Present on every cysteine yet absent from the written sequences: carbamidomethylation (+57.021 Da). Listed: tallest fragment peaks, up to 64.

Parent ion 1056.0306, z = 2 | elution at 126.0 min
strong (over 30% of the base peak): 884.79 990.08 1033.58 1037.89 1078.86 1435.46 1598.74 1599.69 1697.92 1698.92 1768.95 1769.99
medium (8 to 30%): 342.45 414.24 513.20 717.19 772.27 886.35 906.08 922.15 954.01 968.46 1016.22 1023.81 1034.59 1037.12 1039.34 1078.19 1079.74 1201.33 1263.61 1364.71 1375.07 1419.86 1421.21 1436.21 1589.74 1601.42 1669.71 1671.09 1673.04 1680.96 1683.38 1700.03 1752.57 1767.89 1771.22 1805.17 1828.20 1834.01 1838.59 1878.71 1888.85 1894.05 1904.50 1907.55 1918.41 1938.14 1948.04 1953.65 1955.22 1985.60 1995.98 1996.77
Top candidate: ITNLAPMEFPSYAYVAPIN
How sure: strong, 90%
Modifications: none | Share of listed intensity explained: 37% | Backbone bonds with an ion: 7 of 18 | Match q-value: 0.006 | Protein: Uncharacterized protein (ACOF00016_LOCUS17209, A0A7S3LIC3) | Location: 250-268 | Species: Amphora coffeiformis | Neutral mass: 2110.047 Da | Order not shown by the fragments: I1-L4, P6-S11, Y14-V15, P17-N19
Annotation:
y4+ 414.24
y5+ or b5+ 513.20
b11+ 1201.33
b12+ 1364.71
b13+ 1435.46
y14+ 1598.74
y14+ isotope 1599.69
y15+ 1669.71
b15+ 1697.92
b15+ isotope 1698.92
b16+ 1768.95
b16+ isotope 1769.99

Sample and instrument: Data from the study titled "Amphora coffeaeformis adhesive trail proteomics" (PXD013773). Organism(s): Amphora coffeiformis. The sample: material: adhesive trail material. Proteins were cut into peptides with trypsin. MS2 resolution: low (0.5 m/z tolerance).